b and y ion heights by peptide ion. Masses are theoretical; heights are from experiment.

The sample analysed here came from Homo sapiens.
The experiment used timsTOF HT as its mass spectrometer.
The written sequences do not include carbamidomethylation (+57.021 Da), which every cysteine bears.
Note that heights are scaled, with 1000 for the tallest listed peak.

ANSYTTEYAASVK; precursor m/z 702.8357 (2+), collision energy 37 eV
> 273.119 | 642 [b3]
> 333.213 | 354 [y3]
> 404.250 | 306 [y4]
> 436.183 | 582 [b4]
> 475.287 | 521 [y5]
> 537.230 | 310 [b5]
> 638.351 | 125 [y6]
> 767.393 | 168 [y7]
> 868.441 | 711 [y8]
> 930.384 | 198 [b8]
> 969.489 | 1000 [y9]
> 1072.458 | 198 [b10]
> 1132.552 | 280 [y10]
> 1219.584 | 315 [y11]

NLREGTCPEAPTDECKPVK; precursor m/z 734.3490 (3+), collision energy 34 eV
> 228.134 | 884 [b2]
> 384.235 | 339 [b3]
> 416.193 | 893 [b7 2+]
> 464.719 | 723 [b8 2+]
> 529.240 | 562 [b9 2+]
> 537.268 | 1000 [y9 2+]
> 564.759 | 428 [b10 2+]
> 572.787 | 723 [y10 2+]
> 631.360 | 536 [y5]
> 671.347 | 411 [b6]
> 816.374 | 527 [y14 2+]
> 831.378 | 625 [b7]
> 875.429 | 259 [y7]
> 1027.967 | 420 [b18 2+]
> 1057.473 | 375 [b9]
> 1073.530 | 794 [y9]
> 1128.510 | 348 [b10]

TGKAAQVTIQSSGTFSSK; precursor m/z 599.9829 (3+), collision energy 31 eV
> 321.177 | 396 [y3]
> 358.208 | 698 [b4]
> 379.214 | 553 [b8 2+]
> 400.693 | 553 [y8 2+]
> 429.246 | 541 [b5]
> 435.756 | 459 [b9 2+]
> 468.245 | 208 [y4]
> 499.785 | 434 [b10 2+]
> 543.301 | 799 [b11 2+]
> 557.304 | 264 [b6]
> 569.293 | 189 [y5]
> 626.314 | 384 [y6]
> 656.373 | 333 [b7]
> 685.352 | 377 [y13 2+]
> 713.346 | 1000 [y7]
> 756.389 | 472 [y15 2+]
> 757.420 | 377 [b8]
> 800.378 | 264 [y8]
> 820.436 | 195 [y16 2+]
> 870.504 | 409 [b9]
> 928.437 | 195 [y9]
> 1041.521 | 182 [y10]
> 1142.569 | 214 [y11]

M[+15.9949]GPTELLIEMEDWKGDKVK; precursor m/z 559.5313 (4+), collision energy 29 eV
> 532.207 | 594 [b5]
> 546.325 | 435 [y5]
> 552.788 | 717 [y9 2+]
> 618.308 | 783 [y10 2+]
> 645.291 | 1000 [b6]
> 674.420 | 681 [y6]
> 682.829 | 804 [y11 2+]
> 739.371 | 710 [y12 2+]
> 758.375 | 478 [b7]
> 795.913 | 348 [y13 2+]
> 860.499 | 254 [y7]
> 975.526 | 507 [y8]
> 1104.568 | 239 [y9]
> 1235.609 | 435 [y10]

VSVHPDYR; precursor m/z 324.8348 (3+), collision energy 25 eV
> 338.182 | 1000 [y2]
> 344.164 | 291 [y5 2+]
> 453.209 | 296 [y3]
> 550.262 | 282 [y4]
> 687.321 | 216 [y5]

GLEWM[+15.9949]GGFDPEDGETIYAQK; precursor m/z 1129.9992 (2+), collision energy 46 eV
> 275.171 | 820 [y2]
> 346.208 | 416 [y3]
> 486.235 | 1000 [b4]
> 509.272 | 607 [y4]
> 633.270 | 618 [b5]
> 747.313 | 562 [b7]
> 894.381 | 438 [b8]
> 1009.408 | 506 [b9]
> 1024.495 | 348 [y9]
> 1250.590 | 494 [y11]
> 1365.617 | 584 [y12]

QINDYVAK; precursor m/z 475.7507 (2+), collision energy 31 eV
> 471.220 | 1000 [b4]
> 480.282 | 720 [y4]
> 595.309 | 480 [y5]
> 709.352 | 860 [y6]
> 822.436 | 370 [y7]

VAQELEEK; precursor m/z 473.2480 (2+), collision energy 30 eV
> 276.155 | 365 [y2]
> 299.171 | 352 [b3]
> 405.198 | 164 [y3]
> 518.282 | 667 [y4]
> 647.325 | 1000 [y5]
> 670.341 | 237 [b6]
> 775.383 | 352 [y6]
> 846.420 | 959 [y7]

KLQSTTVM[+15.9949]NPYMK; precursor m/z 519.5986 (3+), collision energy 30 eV
> 400.177 | 760 [y6 2+]
> 457.277 | 453 [b4]
> 538.269 | 800 [y4]
> 558.325 | 427 [b5]
> 652.312 | 1000 [y5]
> 659.372 | 467 [b6]
> 758.441 | 760 [b7]
> 799.348 | 626 [y6]
> 1019.519 | 586 [b9]

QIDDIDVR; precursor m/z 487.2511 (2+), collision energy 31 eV
> 274.187 | 675 [y2]
> 389.214 | 286 [y3]
> 502.298 | 416 [y4]
> 617.325 | 286 [y5]
> 700.315 | 156 [b6]
> 732.352 | 1000 [y6]
> 799.383 | 146 [b7]
> 845.436 | 279 [y7]